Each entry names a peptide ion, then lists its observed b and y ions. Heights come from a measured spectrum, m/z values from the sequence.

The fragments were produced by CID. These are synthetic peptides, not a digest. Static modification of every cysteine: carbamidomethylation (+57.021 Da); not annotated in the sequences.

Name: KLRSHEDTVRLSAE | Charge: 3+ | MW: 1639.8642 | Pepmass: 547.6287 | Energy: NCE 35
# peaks
#1 (219.098,8.8) y2
#2 (242.186,0.4) b2
#3 (243.163,0.3) b4(2+)
#4 (288.161,1.4) y5(2+)
#5 (306.130,1.6) y3
#6 (311.693,24.7) b5(2+)
#7 (376.214,37.5) b6(2+)
#8 (388.219,0.8) y7(2+)
#9 (398.287,3.9) b3
#10 (419.214,2.4) y4
#11 (433.728,47.5) b7(2+)
#12 (445.733,1.1) y8(2+)
#13 (484.251,14.3) b8(2+)
#14 (485.319,3.2) b4
#15 (510.254,4.8) y9(2+)
#16 (533.786,12.5) b9(2+)
#17 (575.315,16.6) y5
#18 (578.783,5.3) y10(2+)
#19 (611.836,7.4) b10(2+)
#20 (622.299,27.0) y11(2+)
#21 (622.378,27.0) b5
#22 (668.378,7.1) b11(2+)
#23 (674.383,21.2) y6
#24 (700.350,22.6) y12(2+)
#25 (711.894,13.1) b12(2+)
#26 (747.413,100.0) b13(2+)
#27 (751.421,3.0) b6
#28 (756.892,45.5) y13(2+)
#29 (775.431,54.4) y7
#30 (866.448,2.5) b7
#31 (890.458,44.6) y8
#32 (967.496,0.1) b8
#33 (1019.500,11.2) y9
#34 (1066.564,0.2) b9
#35 (1243.591,0.5) y11

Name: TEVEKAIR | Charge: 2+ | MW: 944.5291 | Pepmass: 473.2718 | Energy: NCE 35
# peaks
#1 (175.119,31.9) y1
#2 (231.098,61.9) b2
#3 (244.171,11.6) y4(2+)
#4 (288.203,16.6) y2
#5 (294.155,1.2) b5(2+)
#6 (308.692,12.7) y5(2+)
#7 (330.166,19.3) b3
#8 (358.227,100.0) y6(2+)
#9 (359.240,41.9) y3
#10 (386.216,10.1) b7(2+)
#11 (422.748,19.9) y7(2+)
#12 (459.209,22.2) b4
#13 (487.335,55.8) y4
#14 (587.304,6.1) b5
#15 (616.378,69.5) y5
#16 (658.341,10.0) b6
#17 (715.446,93.7) y6
#18 (771.425,26.4) b7

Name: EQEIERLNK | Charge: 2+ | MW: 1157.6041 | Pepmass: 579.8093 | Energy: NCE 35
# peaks
#1 (258.108,14.4) b2
#2 (261.156,24.1) y2
#3 (330.195,0.5) y5(2+)
#4 (374.240,14.9) y3
#5 (386.737,41.7) y6(2+)
#6 (387.151,41.7) b3
#7 (449.735,0.4) b7(2+)
#8 (451.259,23.8) y7(2+)
#9 (500.235,3.9) b4
#10 (506.757,56.5) b8(2+)
#11 (515.288,94.0) y8(2+)
#12 (530.341,82.0) y4
#13 (629.278,11.7) b5
#14 (659.383,84.9) y5
#15 (772.468,73.4) y6
#16 (785.379,22.8) b6
#17 (898.463,33.5) b7
#18 (901.510,100.0) y7
#19 (1012.506,70.1) b8
#20 (1029.569,1.5) y8

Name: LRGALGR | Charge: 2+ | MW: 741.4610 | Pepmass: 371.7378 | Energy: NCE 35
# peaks
#1 (175.119,28.1) y1
#2 (232.140,6.7) y2
#3 (237.145,1.2) y5(2+)
#4 (256.171,4.6) b5(2+)
#5 (270.192,22.1) b2
#6 (315.196,20.8) y6(2+)
#7 (327.214,10.9) b3
#8 (345.224,11.3) y3
#9 (398.251,7.7) b4
#10 (416.262,7.3) y4
#11 (473.283,100.0) y5
#12 (511.335,25.1) b5
#13 (568.357,39.1) b6
#14 (629.384,2.4) y6

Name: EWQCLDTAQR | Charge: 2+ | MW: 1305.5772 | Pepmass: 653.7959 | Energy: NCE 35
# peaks
#1 (295.648,0.6) y5(2+)
#2 (303.178,15.3) y2
#3 (316.129,5.2) b2
#4 (352.190,1.6) y6(2+)
#5 (374.215,21.8) y3
#6 (432.206,2.2) y7(2+)
#7 (444.188,4.7) b3
#8 (475.262,41.7) y4
#9 (496.235,33.1) y8(2+)
#10 (589.275,10.1) y9(2+)
#11 (590.289,100.0) y5
#12 (604.218,6.8) b4
#13 (703.373,32.8) y6
#14 (717.302,8.9) b5
#15 (832.329,5.9) b6
#16 (863.404,63.1) y7
#17 (933.377,3.7) b7
#18 (991.463,28.2) y8
#19 (1004.414,4.7) b8
#20 (1132.473,5.3) b9
#21 (1177.542,0.3) y9

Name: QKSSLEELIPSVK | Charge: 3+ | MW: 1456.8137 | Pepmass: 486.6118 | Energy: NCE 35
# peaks
#1 (147.113,1.0) y1
#2 (167.110,0.2) y3(2+)
#3 (215.637,2.4) y4(2+)
#4 (216.116,0.8) b4(2+)
#5 (246.181,1.1) y2
#6 (257.161,0.6) b2
#7 (272.179,5.2) y5(2+)
#8 (272.658,5.2) b5(2+)
#9 (328.721,11.2) y6(2+)
#10 (333.213,2.5) y3
#11 (337.179,10.2) b6(2+)
#12 (344.193,1.3) b3
#13 (393.242,20.2) y7(2+)
#14 (401.701,13.7) b7(2+)
#15 (430.266,100.0) y4
#16 (431.225,23.1) b4
#17 (457.763,5.2) y8(2+)
#18 (458.243,50.0) b8(2+)
#19 (514.785,26.9) b9(2+)
#20 (543.350,44.7) y5
#21 (544.309,15.1) b5
#22 (563.311,0.5) b10(2+)
#23 (601.337,1.3) y11(2+)
#24 (606.827,1.2) b11(2+)
#25 (656.361,33.3) b12(2+)
#26 (656.434,33.3) y6
#27 (665.385,2.1) y12(2+)
#28 (673.352,9.3) b6
#29 (785.477,23.2) y7
#30 (802.394,8.0) b7
#31 (914.519,1.1) y8
#32 (915.478,8.6) b8
#33 (1028.562,0.5) b9

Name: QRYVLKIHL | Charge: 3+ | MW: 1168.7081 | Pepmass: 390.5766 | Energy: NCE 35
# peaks
#1 (132.102,7.2) y1
#2 (135.084,0.1) y2(2+)
#3 (143.087,0.1) b2(2+)
#4 (191.626,0.1) y3(2+)
#5 (224.619,1.1) b3(2+)
#6 (255.674,1.3) y4(2+)
#7 (269.161,3.1) y2
#8 (274.153,1.4) b4(2+)
#9 (285.167,1.3) b2
#10 (312.216,5.6) y5(2+)
#11 (330.695,0.8) b5(2+)
#12 (382.245,10.0) y3
#13 (443.281,1.7) y7(2+)
#14 (448.230,3.3) b3
#15 (451.285,1.2) b7(2+)
#16 (510.340,10.5) y4
#17 (519.814,100.0) b8(2+)
#18 (547.299,9.5) b4
#19 (623.424,5.1) y5
#20 (660.383,3.5) b5
#21 (722.492,0.1) y6
#22 (788.478,0.3) b6
#23 (885.556,0.2) y7
#24 (901.562,0.3) b7

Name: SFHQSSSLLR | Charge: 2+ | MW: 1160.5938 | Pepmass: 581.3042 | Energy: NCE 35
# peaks
#1 (175.119,1.2) y1
#2 (235.108,0.3) b2
#3 (288.179,1.5) y5(2+)
#4 (288.203,1.5) y2
#5 (294.132,0.1) b5(2+)
#6 (337.648,0.8) b6(2+)
#7 (372.167,11.7) b3
#8 (381.164,0.2) b7(2+)
#9 (395.725,0.9) y7(2+)
#10 (401.287,1.3) y3
#11 (437.706,0.1) b8(2+)
#12 (464.254,100.0) y8(2+)
#13 (488.319,3.2) y4
#14 (494.248,0.2) b9(2+)
#15 (500.225,9.6) b4
#16 (537.788,3.0) y9(2+)
#17 (575.351,6.5) y5
#18 (587.257,0.4) b5
#19 (662.383,26.5) y6
#20 (674.289,1.2) b6
#21 (761.321,0.3) b7
#22 (790.442,37.3) y7
#23 (874.405,1.2) b8
#24 (927.501,5.2) y8
#25 (987.489,3.2) b9
#26 (1074.569,0.1) y9

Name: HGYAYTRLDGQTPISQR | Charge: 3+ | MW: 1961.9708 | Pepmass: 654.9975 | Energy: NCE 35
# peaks
#1 (195.088,6.2) b2
#2 (215.098,0.1) b4(2+)
#3 (252.150,0.1) y4(2+)
#4 (300.677,3.5) y5(2+)
#5 (303.178,0.5) y2
#6 (347.153,0.8) b6(2+)
#7 (351.201,0.4) y6(2+)
#8 (358.151,7.3) b3
#9 (390.210,1.9) y3
#10 (415.230,0.2) y7(2+)
#11 (425.204,2.0) b7(2+)
#12 (429.188,4.9) b4
#13 (481.746,2.9) b8(2+)
#14 (501.254,0.7) y9(2+)
#15 (503.294,2.1) y4
#16 (539.259,30.3) b9(2+)
#17 (557.796,1.7) y10(2+)
#18 (567.770,2.3) b10(2+)
#19 (592.251,4.7) b5
#20 (600.346,10.9) y5
#21 (631.799,7.3) b11(2+)
#22 (682.323,4.3) b12(2+)
#23 (686.371,4.8) y12(2+)
#24 (693.299,1.1) b6
#25 (701.394,2.6) y6
#26 (730.849,1.6) b13(2+)
#27 (767.902,18.5) y13(2+)
#28 (787.392,2.7) b14(2+)
#29 (803.421,40.6) y14(2+)
#30 (830.908,58.6) b15(2+)
#31 (849.400,0.3) b7
#32 (884.952,69.6) y15(2+)
#33 (886.474,47.8) y8
#34 (894.937,14.0) b16(2+)
#35 (913.463,100.0) y16(2+)
#36 (962.484,0.9) b8
#37 (1001.501,0.7) y9
#38 (1077.511,0.6) b9
#39 (1114.585,2.3) y10
#40 (1134.533,0.4) b10
#41 (1262.591,0.2) b11
#42 (1363.639,0.3) b12

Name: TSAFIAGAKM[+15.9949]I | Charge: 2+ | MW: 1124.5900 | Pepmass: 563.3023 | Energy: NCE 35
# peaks
#1 (189.087,1.7) b2
#2 (260.124,18.0) b3
#3 (268.149,0.8) y5(2+)
#4 (279.137,14.2) y2
#5 (360.210,0.7) y7(2+)
#6 (407.193,32.7) b4
#7 (407.232,32.7) y3
#8 (424.237,6.6) b9(2+)
#9 (433.744,8.4) y8(2+)
#10 (469.262,3.7) y9(2+)
#11 (478.269,7.5) y4
#12 (497.755,87.4) b10(2+)
#13 (512.778,1.7) y10(2+)
#14 (520.277,36.1) b5
#15 (535.291,76.8) y5
#16 (591.314,10.1) b6
#17 (606.328,100.0) y6
#18 (648.335,1.5) b7
#19 (719.372,46.5) b8
#20 (719.412,46.5) y7
#21 (847.467,32.8) b9
#22 (866.480,43.4) y8
#23 (937.518,8.3) y9
#24 (994.503,7.6) b10
#25 (1024.550,0.6) y10

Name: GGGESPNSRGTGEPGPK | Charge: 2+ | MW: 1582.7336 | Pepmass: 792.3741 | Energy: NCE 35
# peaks
#1 (244.166,3.8) y2
#2 (301.114,5.0) b4
#3 (301.187,5.0) y3
#4 (371.690,0.1) y8(2+)
#5 (388.146,0.7) b5
#6 (398.240,55.8) y4
#7 (421.691,0.2) b9(2+)
#8 (450.202,0.2) b10(2+)
#9 (485.199,0.4) b6
#10 (493.257,0.1) y10(2+)
#11 (527.282,0.8) y5
#12 (529.237,0.1) b12(2+)
#13 (550.278,0.4) y11(2+)
#14 (584.304,2.9) y6
#15 (593.758,0.3) b13(2+)
#16 (598.805,10.1) y12(2+)
#17 (599.242,10.1) b7
#18 (642.284,43.7) b14(2+)
#19 (642.321,43.7) y13(2+)
#20 (670.795,1.6) b15(2+)
#21 (685.352,1.8) y7
#22 (686.274,0.9) b8
#23 (706.842,1.8) y14(2+)
#24 (719.321,3.4) b16(2+)
#25 (735.353,4.9) y15(2+)
#26 (742.373,7.0) y8
#27 (763.863,1.0) y16(2+)
#28 (842.375,4.5) b9
#29 (898.474,1.5) y9
#30 (899.397,2.1) b10
#31 (985.506,1.8) y10
#32 (1000.444,2.4) b11
#33 (1057.466,6.3) b12
#34 (1099.549,0.5) y11
#35 (1186.508,100.0) b13
#36 (1196.602,4.5) y12
#37 (1283.561,1.7) b14
#38 (1283.634,1.7) y13
#39 (1340.583,8.1) b15
#40 (1412.676,0.2) y14
#41 (1437.635,0.1) b16

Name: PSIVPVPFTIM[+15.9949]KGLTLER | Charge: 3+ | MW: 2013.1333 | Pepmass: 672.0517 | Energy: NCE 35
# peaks
#1 (209.126,0.1) y3(2+)
#2 (298.176,6.5) b3
#3 (304.162,0.2) y2
#4 (316.192,0.2) y5(2+)
#5 (397.245,9.3) b4
#6 (408.751,0.2) y7(2+)
#7 (417.246,0.5) y3
#8 (482.268,0.6) y8(2+)
#9 (494.297,0.7) b5
#10 (518.293,0.9) y4
#11 (538.810,1.4) y9(2+)
#12 (593.366,1.9) b6
#13 (631.377,1.1) y5
#14 (662.868,11.0) y11(2+)
#15 (663.878,4.9) b12(2+)
#16 (688.399,1.6) y6
#17 (690.419,1.0) b7
#18 (692.389,14.5) b13(2+)
#19 (711.395,10.5) y12(2+)
#20 (760.929,1.2) y13(2+)
#21 (799.455,0.3) b15(2+)
#22 (809.455,100.0) y14(2+)
#23 (816.494,1.1) y7
#24 (837.487,1.0) b8
#25 (858.990,19.6) y15(2+)
#26 (915.531,14.7) y16(2+)
#27 (920.518,1.0) b17(2+)
#28 (938.535,0.5) b9
#29 (959.048,8.5) y17(2+)
#30 (1051.619,0.3) b10
#31 (1076.613,0.5) y9
#32 (1177.661,0.4) y10
#33 (1198.654,0.4) b11
#34 (1324.729,0.1) y11
#35 (1326.749,0.1) b12
#36 (1383.771,0.2) b13
#37 (1421.782,0.2) y12

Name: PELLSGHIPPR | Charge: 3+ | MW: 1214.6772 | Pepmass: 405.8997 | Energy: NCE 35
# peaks
#1 (175.119,5.5) y1
#2 (185.116,6.3) y3(2+)
#3 (227.103,16.2) b2
#4 (241.658,1.6) y4(2+)
#5 (272.172,3.1) y2
#6 (310.187,3.9) y5(2+)
#7 (338.698,3.3) y6(2+)
#8 (340.187,4.8) b3
#9 (367.695,99.0) b7(2+)
#10 (369.224,100.0) y3
#11 (382.214,6.9) y7(2+)
#12 (424.237,27.1) b8(2+)
#13 (438.756,14.8) y8(2+)
#14 (453.271,1.6) b4
#15 (472.764,1.1) b9(2+)
#16 (482.309,20.2) y4
#17 (495.298,66.9) y9(2+)
#18 (521.290,1.3) b10(2+)
#19 (540.303,0.9) b5
#20 (559.819,15.0) y10(2+)
#21 (597.324,3.4) b6
#22 (619.367,0.8) y5
#23 (676.389,1.0) y6
#24 (734.383,22.6) b7
#25 (763.421,1.7) y7
#26 (847.467,1.0) b8
#27 (876.505,0.3) y8